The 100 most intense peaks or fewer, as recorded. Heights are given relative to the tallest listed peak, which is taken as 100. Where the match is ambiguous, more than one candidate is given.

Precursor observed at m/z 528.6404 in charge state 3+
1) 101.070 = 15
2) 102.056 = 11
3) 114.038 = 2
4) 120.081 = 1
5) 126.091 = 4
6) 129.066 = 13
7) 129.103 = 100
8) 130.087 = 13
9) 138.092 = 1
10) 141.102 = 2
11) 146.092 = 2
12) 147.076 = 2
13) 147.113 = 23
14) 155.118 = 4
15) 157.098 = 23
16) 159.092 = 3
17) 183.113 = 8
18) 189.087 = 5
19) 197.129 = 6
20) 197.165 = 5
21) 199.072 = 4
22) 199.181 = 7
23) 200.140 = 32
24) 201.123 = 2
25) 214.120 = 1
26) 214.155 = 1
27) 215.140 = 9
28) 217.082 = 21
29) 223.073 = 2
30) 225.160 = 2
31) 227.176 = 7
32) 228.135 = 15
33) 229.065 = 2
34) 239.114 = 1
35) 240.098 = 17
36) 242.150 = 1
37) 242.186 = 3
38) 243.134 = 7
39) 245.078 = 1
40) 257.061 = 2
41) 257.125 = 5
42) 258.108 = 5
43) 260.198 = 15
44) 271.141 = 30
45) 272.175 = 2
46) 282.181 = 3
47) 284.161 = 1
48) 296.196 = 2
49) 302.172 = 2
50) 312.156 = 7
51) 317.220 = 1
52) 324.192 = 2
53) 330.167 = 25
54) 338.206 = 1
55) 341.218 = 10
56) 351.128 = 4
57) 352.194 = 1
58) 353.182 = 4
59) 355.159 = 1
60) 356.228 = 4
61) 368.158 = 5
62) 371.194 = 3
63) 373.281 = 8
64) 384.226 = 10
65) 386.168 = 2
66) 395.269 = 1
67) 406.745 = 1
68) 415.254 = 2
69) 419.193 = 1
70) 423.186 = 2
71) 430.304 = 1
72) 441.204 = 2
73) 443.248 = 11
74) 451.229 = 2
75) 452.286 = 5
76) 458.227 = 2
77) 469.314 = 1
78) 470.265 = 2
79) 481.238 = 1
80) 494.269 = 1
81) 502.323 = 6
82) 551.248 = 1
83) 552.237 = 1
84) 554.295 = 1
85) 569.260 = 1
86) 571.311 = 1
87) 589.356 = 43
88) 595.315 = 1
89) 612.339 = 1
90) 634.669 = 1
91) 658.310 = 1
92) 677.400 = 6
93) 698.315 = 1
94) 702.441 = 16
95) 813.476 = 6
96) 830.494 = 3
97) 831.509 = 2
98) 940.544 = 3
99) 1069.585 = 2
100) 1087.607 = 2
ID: GVNLLEQQISEIIK
Match probability: 0.99
Monoisotopic mass: 1582.8930 Da | Precursor error: +4.0 ppm | Matched intensity: 83% | Cleavages seen: 11 of 13 | Measured neutral mass: 1582.899 Da | Stretches of unproven order: G1-V2, E6-Q7
Fragment assignments: immonium Q at 101.070; immonium E at 102.056; a2 at 129.103; y1-NH3 at 130.087; y1 at 147.113; b2 at 157.098; int. IS-H2O at 183.113; int. SE-CO at 189.087; int. SE-H2O at 199.072; int. LL-CO at 199.181; int. NL-CO at 200.140; int. IS at 201.123; int. VN at 214.120; int. QI-CO at 214.155; int. LE-CO at 215.140; int. SE at 217.082; int. LL at 227.176; int. NL at 228.135; int. EQ-H2O at 240.098; int. QI at 242.150; y2-H2O at 242.186; int. LE at 243.134; int. QQ at 257.125; int. EQ at 258.108; y2 at 260.198; b3 at 271.141; int. ISE-H2O at 312.156; int. ISE at 330.167; int. NLL at 341.218; int. LEQ-H2O at 353.182; a4 at 356.228; int. EQQ-H2O at 368.158; int. LEQ at 371.194; y3 at 373.281; b4 at 384.226; int. EQQ at 386.168; y7-H2O^2+ at 406.745; int. ISEI at 443.248; int. QISE at 458.227; int. NLLE at 470.265; y4 at 502.323; y5 at 589.356; y6 at 702.441; y7-NH3 at 813.476; y7 at 830.494; y8-H2O at 940.544; y9-H2O at 1069.585; y9 at 1087.607

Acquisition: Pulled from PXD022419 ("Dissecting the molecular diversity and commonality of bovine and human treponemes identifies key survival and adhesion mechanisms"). Sample conditions: material: cell pellet. Digestion enzyme: trypsin. MS used: Q Exactive.